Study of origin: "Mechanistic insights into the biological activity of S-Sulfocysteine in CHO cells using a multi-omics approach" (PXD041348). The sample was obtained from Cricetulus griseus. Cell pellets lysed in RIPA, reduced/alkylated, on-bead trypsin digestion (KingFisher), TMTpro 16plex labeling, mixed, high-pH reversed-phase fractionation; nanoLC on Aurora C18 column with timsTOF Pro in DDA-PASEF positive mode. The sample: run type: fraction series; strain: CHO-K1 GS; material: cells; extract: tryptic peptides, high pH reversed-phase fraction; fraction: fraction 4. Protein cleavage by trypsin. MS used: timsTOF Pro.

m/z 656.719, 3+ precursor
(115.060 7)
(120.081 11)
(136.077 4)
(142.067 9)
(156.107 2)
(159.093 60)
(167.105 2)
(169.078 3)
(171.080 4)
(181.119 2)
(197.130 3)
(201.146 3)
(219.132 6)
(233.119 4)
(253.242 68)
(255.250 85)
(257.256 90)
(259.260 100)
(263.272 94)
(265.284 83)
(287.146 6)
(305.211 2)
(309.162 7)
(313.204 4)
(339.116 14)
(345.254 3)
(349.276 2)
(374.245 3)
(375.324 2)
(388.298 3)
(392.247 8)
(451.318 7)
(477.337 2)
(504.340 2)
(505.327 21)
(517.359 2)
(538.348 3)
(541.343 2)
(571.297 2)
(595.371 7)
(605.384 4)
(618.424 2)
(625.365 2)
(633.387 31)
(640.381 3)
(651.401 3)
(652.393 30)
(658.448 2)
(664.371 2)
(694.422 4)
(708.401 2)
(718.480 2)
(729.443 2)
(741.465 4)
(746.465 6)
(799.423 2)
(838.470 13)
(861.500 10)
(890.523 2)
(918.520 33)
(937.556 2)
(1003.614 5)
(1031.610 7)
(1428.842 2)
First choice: (tmtpro)-SIQLDGLVWGGSK(tmtpro)
Chance of being right: 99%
Other candidates: none
Modifications: a TMTpro tag on the N-terminus and a TMTpro tag on K13; Elemental formula: C77[13C]14H148N18[15N]4O25; Matched intensity: 28%; Cleavages seen: 12 of 12; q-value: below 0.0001
Matched peaks:
| m/z | ion |
|---|---|
| 159.093 | Imm-W |
| 305.211 | whole tag |
| 392.247 | b1+ |
| 451.318 | y1+ |
| 477.337 | a2+ |
| 505.327 | b2+ |
| 538.348 | y2+ |
| 595.371 | y3+ |
| 605.384 | a3+ |
| 633.387 | b3+ |
| 652.393 | y4+ |
| 718.480 | a4+ |
| 729.443 | b4-NH3+ |
| 746.465 | b4+ |
| 838.470 | y5+ |
| 861.500 | b5+ |
| 890.523 | a6+ |
| 918.520 | b6+ |
| 937.556 | y6+ |
| 1003.614 | a7+ |
| 1031.610 | b7+ |